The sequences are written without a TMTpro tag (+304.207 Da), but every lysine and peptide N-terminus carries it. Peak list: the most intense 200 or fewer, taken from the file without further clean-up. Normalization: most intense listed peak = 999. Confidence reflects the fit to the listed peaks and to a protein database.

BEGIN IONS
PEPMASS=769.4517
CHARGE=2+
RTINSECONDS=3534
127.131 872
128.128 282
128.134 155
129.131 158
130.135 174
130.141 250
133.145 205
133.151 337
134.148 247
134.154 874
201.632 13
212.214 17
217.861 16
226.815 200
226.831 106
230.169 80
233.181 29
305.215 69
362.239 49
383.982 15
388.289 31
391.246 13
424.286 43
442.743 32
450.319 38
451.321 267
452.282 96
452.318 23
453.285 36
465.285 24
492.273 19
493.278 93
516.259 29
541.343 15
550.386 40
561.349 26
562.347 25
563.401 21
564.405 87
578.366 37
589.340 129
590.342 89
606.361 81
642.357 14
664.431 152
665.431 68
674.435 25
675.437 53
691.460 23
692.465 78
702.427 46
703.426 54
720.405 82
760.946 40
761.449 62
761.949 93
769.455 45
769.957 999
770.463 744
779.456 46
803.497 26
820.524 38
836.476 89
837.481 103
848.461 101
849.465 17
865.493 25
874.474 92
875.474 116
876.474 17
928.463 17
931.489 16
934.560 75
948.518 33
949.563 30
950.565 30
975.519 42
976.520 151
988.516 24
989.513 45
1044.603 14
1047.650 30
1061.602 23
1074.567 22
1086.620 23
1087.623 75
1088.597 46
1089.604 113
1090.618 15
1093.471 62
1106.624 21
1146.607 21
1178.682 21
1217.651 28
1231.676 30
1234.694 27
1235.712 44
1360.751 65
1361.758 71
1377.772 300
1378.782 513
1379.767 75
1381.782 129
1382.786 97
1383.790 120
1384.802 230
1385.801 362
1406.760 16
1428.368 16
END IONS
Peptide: FHLGN[Deamidated]NVK
Conf.: very strong, 99%
PTMs: deamidation on N5
Chemical formula: C58[13C]14H114N14[15N]4O18
Calculated mass: 1536.8910 Da
Mass error: -1.4 ppm
Explained intensity: 43%
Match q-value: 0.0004
Protein match: Large ribosomal subunit protein bL27 (rpmA, Q6MGS4)
Location: 45-52
Protein's organism: Bdellovibrio bacteriovorus
Neutral mass: 1536.889 Da
Annotation: 451.32 y1, 550.39 y2, 664.43 y3, 779.46 y4, 836.48 y5, 949.56 y6, 1086.62 y7, 452.28 b1, 589.34 b2, 702.43 b3, 874.47 b5, 988.52 b6, 761.45 y4-18, 424.29 a1, 561.35 a2, 674.44 a3, 769.46 precursor^2, 305.22 cleaved tag, 127.13 tag reporter, 128.13 tag reporter, 128.13 tag reporter, 129.13 tag reporter, 130.14 tag reporter, 130.14 tag reporter, 133.15 tag reporter, 133.15 tag reporter, 134.15 tag reporter, 134.15 tag reporter, 453.29 b1 iso1, 590.34 b2 iso1, 665.43 y3 iso1, 950.57 y6 iso1

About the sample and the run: Protease for the digest: trypsin. Recorded on Orbitrap Fusion Lumos.